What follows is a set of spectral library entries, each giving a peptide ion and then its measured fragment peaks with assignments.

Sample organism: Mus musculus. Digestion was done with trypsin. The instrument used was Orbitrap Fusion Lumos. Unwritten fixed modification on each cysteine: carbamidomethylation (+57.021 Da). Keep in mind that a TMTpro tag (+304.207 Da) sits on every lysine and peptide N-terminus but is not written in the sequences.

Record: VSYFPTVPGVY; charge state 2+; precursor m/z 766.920
(110.071 : 189)
(120.080 : 382) immonium F
(136.075 : 338) immonium Y
(155.081 : 902) int PG
(157.097 : 39) int GV
(171.112 : 44) int PT-CO
(175.118 : 69)
(181.097 : 202) int PT-H2O
(182.081 : 117) y1
(197.128 : 50) int VP
(199.107 : 56) int PT
(226.154 : 203)
(230.170 : 210)
(244.092 : 40)
(254.149 : 597) int VPG
(281.149 : 115) y2
(281.187 : 50)
(305.214 : 255) tag ion
(323.224 : 107)
(328.165 : 50)
(338.182 : 42)
(376.287 : 155) a1
(388.287 : 80)
(404.282 : 457) b1
(418.298 : 115)
(434.256 : 68)
(435.223 : 336) y4
(451.319 : 447)
(473.303 : 63) b2-H2O
(489.334 : 64)
(491.314 : 325) b2
(508.341 : 40)
(533.322 : 37)
(548.299 : 144)
(562.351 : 97)
(564.402 : 38)
(579.377 : 179)
(620.356 : 50)
(626.382 : 234) a3
(633.388 : 79)
(635.330 : 82)
(636.366 : 172) b3-H2O
(654.376 : 762) b3
(661.382 : 240)
(664.434 : 42)
(678.445 : 45)
(680.429 : 48)
(706.367 : 97)
(715.407 : 168)
(773.449 : 317) a4
(783.435 : 63) b4-H2O
(801.444 : 999) b4
(819.453 : 42)
(824.444 : 88)
(953.487 : 157)
(955.515 : 48)
(971.548 : 41) a6
(981.532 : 266) b6-H2O
(999.543 : 216) b6
(1070.616 : 45)
(1080.599 : 47) b7-H2O
(1116.549 : 38)
(1786.850 : 50)
(1873.888 : 63)
Probability correct: 99%